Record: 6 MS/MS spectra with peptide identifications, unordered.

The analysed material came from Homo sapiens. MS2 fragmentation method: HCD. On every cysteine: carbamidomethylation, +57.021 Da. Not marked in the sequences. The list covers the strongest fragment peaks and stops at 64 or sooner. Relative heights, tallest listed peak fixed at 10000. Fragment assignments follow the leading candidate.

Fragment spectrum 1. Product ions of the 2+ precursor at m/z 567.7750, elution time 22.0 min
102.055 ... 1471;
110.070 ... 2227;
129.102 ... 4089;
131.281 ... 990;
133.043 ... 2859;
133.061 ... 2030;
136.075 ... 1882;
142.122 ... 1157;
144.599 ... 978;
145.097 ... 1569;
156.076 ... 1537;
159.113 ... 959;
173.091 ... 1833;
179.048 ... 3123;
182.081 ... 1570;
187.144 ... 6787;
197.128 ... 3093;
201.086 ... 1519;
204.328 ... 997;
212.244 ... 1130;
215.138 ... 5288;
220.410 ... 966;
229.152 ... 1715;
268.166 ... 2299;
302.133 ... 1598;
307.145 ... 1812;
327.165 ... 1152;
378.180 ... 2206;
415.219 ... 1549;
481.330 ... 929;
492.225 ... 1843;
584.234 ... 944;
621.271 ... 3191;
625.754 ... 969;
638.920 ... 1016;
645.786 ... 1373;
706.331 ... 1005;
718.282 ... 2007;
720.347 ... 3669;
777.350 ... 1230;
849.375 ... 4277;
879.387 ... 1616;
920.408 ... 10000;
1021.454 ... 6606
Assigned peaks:
179.048	y1 +C
307.145	y2 +K
378.180	y3 +A
492.225	y4 +N
621.271	y5 +E
720.347	y6 +V
849.375	y7 +E
920.408	y8 +A
1021.454	y9 +T
215.138	b2 +LT
415.219	b4 +AE
302.133	y5-H2O++
197.128	b2-H2O
268.166	b3-H2O
187.144	a2
145.097	int(TA-CO)
173.091	int(TA)
201.086	int(AE)
102.055	immonium E
133.043	immonium C(cam)
Proposed peptide: LTAEVENAKC
Conf.: high
Theoretical neutral mass: 1133.5387 Da
Precursor error: -2.8 ppm
Precursor neutral mass: 1133.535 Da
Order taken from the database: none

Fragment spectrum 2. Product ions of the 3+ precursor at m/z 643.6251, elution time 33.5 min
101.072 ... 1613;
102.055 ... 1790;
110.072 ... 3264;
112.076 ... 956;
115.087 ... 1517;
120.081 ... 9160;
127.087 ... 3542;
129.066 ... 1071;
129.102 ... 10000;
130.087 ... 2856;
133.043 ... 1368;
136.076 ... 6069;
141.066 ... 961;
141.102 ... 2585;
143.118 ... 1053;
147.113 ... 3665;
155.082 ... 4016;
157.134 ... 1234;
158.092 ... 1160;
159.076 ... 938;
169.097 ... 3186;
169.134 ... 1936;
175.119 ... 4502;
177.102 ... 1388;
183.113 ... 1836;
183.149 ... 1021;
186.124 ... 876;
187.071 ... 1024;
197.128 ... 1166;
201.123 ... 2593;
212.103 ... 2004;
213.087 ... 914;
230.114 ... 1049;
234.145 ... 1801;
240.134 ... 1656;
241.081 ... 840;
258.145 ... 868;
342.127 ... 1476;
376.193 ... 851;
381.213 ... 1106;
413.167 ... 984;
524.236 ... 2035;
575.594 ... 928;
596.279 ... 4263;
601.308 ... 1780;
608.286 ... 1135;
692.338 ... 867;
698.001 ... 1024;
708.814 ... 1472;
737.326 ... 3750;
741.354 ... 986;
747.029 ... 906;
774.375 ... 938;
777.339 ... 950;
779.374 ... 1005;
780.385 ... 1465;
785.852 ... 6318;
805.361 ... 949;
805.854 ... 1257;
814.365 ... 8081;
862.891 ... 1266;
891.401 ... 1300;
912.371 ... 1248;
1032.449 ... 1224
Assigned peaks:
175.119	y1 +R
376.193	y4 +GSG
596.279	y6 +GY
912.371	y10
608.286	y12++ +FR
708.814	y14++ +SN
737.326	y15++ +G
785.852	y16++ +P
814.365	y17++ +G
862.891	y18++ +P
575.594	y18+++
891.401	y19++ +G
777.339	b16++
805.854	b17++ +G
158.092	y1-NH3
805.361	y17-H2O++
177.102	a2
127.087	int(GP-CO)
155.082	int(GP)
212.103	int(GPG)
120.081	immonium F
136.076	immonium Y
Proposed peptide: FGPGPGSNFRGGSDGYGSGR
Conf.: high
Theoretical neutral mass: 1927.8561 Da
Precursor error: -1.4 ppm
Protein match: Heterogeneous nuclear ribonucleoproteins A2/B1 (HNRNPA2B1, P22626)
Precursor neutral mass: 1927.853 Da
Order taken from the database: S7-N8, F9-R10, G11-D14, G15-Y16, S18-G19

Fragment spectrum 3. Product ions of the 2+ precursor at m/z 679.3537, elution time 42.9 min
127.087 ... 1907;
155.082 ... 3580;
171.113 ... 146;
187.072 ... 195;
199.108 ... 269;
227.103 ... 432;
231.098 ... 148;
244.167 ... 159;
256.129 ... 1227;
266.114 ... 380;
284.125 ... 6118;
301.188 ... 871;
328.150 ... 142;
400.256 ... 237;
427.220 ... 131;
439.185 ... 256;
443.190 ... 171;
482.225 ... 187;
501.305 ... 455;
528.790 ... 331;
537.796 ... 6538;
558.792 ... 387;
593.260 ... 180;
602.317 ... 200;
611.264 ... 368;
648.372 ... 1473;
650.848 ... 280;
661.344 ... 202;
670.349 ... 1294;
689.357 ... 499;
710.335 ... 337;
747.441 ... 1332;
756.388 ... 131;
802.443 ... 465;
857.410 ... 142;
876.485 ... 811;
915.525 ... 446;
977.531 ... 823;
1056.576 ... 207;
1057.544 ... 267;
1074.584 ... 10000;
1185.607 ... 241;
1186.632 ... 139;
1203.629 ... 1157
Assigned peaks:
244.167	y2 +PK
301.188	y3 +G
400.256	y4 +V
501.305	y5 +T
648.372	y6 +F
747.441	y7 +V
876.485	y8 +E
977.531	y9 +T
1074.584	y10 +P
537.796	y10++
1203.629	y11 +E
602.317	y11++
650.848	y12++ +P
155.082	b2 +GP
284.125	b3 +E
482.225	b5 +PT
611.264	b6 +E
710.335	b7 +V
857.410	b8 +F
1056.576	y10-H2O
528.790	y10-H2O++
1185.607	y11-H2O
266.114	b3-H2O
593.260	b6-H2O
127.087	a2
256.129	a3
670.349	precursor-H2O++
171.113	int(PT-CO)
199.108	int(PT)
227.103	int(PE)
231.098	int(TE)
328.150	int(EPT)
427.220	int(PTEV)
Proposed peptide: GPEPTEVFTVGPK
Conf.: high
Theoretical neutral mass: 1356.6925 Da
Precursor error: +0.2 ppm
Protein match: Fanconi anemia core complex-associated protein 20 (FAAP20, Q6NZ36)
Precursor neutral mass: 1356.693 Da
Order taken from the database: P12-K13

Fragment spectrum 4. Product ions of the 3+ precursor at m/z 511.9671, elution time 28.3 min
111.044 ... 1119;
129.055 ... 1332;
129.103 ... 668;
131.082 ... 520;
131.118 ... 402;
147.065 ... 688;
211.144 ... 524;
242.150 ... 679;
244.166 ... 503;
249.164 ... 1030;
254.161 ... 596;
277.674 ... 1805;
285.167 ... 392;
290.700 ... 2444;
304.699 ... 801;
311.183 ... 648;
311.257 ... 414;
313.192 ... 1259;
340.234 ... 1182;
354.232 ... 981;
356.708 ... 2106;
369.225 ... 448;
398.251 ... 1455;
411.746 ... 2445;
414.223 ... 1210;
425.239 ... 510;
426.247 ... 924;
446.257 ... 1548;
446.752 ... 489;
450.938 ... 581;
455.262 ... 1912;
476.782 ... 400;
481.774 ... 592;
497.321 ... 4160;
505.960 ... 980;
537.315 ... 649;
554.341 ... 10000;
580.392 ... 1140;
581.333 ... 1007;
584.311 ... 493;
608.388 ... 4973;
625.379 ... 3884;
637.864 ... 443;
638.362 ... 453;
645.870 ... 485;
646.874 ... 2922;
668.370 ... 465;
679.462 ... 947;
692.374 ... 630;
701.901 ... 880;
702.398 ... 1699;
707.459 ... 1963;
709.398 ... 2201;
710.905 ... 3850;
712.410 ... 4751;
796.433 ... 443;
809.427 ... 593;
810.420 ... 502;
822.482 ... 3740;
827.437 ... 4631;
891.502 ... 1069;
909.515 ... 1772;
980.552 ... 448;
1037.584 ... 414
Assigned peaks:
244.166	y2 +PK
497.321	y4 +PR
249.164	y4++
554.341	y5 +G
277.674	y5++
625.379	y6 +A
313.192	y6++
712.410	y7 +S
356.708	y7++
827.437	y8 +D
414.223	y8++
646.874	y12++
710.905	y13++ +Q
242.150	b2 +IQ
398.251	b3 +R
608.388	b5 +PL
304.699	b5++
707.459	b6 +V
354.232	b6++
822.482	b7 +D
411.746	b7++
909.515	b8 +S
455.262	b8++
980.552	b9 +A
1037.584	b10 +G
645.870	b12++ +PR
129.103	y1-H2O
537.315	y5-NH3
809.427	y8-H2O
638.362	y12-NH3++
701.901	y13-H2O++
702.398	y13-NH3++
891.502	b8-H2O
446.257	b8-H2O++
446.752	b8-NH3++
481.774	b9-H2O++
580.392	a5
679.462	a6
505.960	precursor-H2O+++
211.144	int(PL)
254.161	int(RP)
285.167	int(QR)
311.183	int(GPR)
425.239	int(PLVD)
Proposed peptide: IQRPLVDSAGPRPK
Conf.: high
Theoretical neutral mass: 1532.8787 Da
Precursor error: +0.5 ppm
Protein match: Tastin (TROAP, Q12815)
Precursor neutral mass: 1532.879 Da
Order taken from the database: P4-L5, P11-R12, P13-K14

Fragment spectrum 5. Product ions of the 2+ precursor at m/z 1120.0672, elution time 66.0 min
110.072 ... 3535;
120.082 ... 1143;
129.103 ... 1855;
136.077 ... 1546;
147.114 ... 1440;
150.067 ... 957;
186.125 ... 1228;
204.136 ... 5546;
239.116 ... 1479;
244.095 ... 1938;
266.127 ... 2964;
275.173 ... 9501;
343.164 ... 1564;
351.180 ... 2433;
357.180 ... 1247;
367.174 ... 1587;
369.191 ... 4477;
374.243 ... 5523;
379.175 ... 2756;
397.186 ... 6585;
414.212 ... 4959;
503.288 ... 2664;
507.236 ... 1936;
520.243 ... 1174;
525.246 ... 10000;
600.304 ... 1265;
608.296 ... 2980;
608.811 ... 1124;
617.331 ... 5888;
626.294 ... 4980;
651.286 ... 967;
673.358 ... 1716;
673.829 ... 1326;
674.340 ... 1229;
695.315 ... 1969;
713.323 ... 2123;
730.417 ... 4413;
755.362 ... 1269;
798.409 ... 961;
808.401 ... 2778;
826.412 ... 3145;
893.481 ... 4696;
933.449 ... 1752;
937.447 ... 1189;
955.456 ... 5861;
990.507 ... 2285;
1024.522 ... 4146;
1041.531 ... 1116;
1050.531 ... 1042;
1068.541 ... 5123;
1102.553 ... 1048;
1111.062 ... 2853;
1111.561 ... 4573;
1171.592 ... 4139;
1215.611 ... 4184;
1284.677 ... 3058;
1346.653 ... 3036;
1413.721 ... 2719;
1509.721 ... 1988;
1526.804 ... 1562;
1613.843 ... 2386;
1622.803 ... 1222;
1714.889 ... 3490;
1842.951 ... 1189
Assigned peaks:
147.114	y1 +K
204.136	y2 +G
275.173	y3 +A
374.243	y4 +V
503.288	y5 +E
617.331	y6 +N
730.417	y7 +L
893.481	y8 +Y
1024.522	y9 +M
1171.592	y10 +F
1284.677	y11 +L
1413.721	y12 +E
1526.804	y13 +L
1613.843	y14 +S
1714.889	y15 +T
1842.951	y16 +Q
990.507	y17++ +H
397.186	b4
525.246	b5 +Q
626.294	b6 +T
713.323	b7 +S
826.412	b8 +L
955.456	b9 +E
1068.541	b10 +L
1215.611	b11 +F
1346.653	b12 +M
673.829	b12++
1509.721	b13 +Y
755.362	b13++
1622.803	b14 +L
933.449	b16++ +NE
129.103	y1-H2O
186.125	y2-H2O
600.304	y6-NH3
379.175	b4-H2O
507.236	b5-H2O
695.315	b7-H2O
808.401	b8-H2O
937.447	b9-H2O
1050.531	b10-H2O
369.191	a4
1111.062	precursor-H2O++
1111.561	precursor-NH3++
239.116	int(TH)
244.095	int(NE)
266.127	int(HQ)
343.164	int(NEV)
357.180	int(LNE)
367.174	int(THQ)
520.243	int(YLNE)
110.072	immonium H
120.082	immonium F
136.077	immonium Y
Proposed peptide: GTTHQTSLELFMYLNEVAGK
Conf.: high
Theoretical neutral mass: 2238.0991 Da
Precursor error: +9.3 ppm
Protein match: Argininosuccinate synthase (ASS1, P00966)
Precursor neutral mass: 2238.120 Da
Order taken from the database: G1-T3

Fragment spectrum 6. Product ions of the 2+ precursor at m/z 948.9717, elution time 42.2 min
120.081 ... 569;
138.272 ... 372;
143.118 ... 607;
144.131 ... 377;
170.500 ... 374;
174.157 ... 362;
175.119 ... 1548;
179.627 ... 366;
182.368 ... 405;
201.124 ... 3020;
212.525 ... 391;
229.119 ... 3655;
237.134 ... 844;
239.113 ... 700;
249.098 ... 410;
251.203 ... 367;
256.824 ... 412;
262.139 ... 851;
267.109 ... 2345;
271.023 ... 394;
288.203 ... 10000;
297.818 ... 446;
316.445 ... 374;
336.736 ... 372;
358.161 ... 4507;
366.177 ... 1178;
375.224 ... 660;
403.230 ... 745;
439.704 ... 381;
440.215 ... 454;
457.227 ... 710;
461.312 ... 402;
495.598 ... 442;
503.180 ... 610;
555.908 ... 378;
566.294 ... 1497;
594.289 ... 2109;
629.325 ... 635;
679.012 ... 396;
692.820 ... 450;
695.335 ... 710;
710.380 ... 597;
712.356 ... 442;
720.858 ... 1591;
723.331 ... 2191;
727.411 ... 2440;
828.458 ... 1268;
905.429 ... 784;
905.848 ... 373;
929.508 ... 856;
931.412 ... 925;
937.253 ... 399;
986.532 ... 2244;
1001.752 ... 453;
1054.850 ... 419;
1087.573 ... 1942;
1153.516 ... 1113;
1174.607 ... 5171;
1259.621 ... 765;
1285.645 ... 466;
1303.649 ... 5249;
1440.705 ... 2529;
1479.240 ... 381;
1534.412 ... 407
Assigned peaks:
175.119	y1 +R
288.203	y2 +I
403.230	y3 +D
727.411	y6 +PNI
828.458	y7 +T
929.508	y8 +T
986.532	y9 +G
1087.573	y10 +T
1174.607	y11 +S
1303.649	y12 +E
1440.705	y13 +H
720.858	y13++
229.119	b2 +DL
358.161	b3 +E
457.227	b4 +V
594.289	b5 +H
723.331	b6 +E
710.380	y6-NH3
1285.645	y12-H2O
201.124	a2
566.294	a5
695.335	a6
237.134	int(VH)
239.113	int(HE-CO)
249.098	int(HE-H2O)
267.109	int(HE)
366.177	int(EVH)
440.215	int(PNID)
Proposed peptide: DLEVHESTGTTPNIDIR
Conf.: high
Theoretical neutral mass: 1895.9225 Da
Precursor error: +3.4 ppm
Protein match: Myosin-binding protein C, slow-type (MYBPC1, Q00872)
Precursor neutral mass: 1895.929 Da
Order taken from the database: D1-L2, P12-I14